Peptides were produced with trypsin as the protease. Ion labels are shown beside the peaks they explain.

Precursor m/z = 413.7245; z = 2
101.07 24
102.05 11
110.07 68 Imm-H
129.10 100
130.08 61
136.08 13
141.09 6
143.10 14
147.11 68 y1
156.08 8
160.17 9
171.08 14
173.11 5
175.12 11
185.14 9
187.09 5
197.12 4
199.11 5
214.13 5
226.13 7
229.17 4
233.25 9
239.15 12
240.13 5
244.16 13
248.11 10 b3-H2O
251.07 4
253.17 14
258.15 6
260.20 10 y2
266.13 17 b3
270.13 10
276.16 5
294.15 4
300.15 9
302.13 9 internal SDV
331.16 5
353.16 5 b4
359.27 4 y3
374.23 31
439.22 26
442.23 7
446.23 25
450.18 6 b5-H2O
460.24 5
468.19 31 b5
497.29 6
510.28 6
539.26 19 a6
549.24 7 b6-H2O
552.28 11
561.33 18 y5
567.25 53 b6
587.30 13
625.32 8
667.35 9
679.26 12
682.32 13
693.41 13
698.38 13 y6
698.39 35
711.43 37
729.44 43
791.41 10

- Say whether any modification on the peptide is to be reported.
  No, none to report.

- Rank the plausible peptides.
  GAHSDVIK
Estimated confidence: high

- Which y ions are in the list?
  y1, y2, y3, y5 and y6.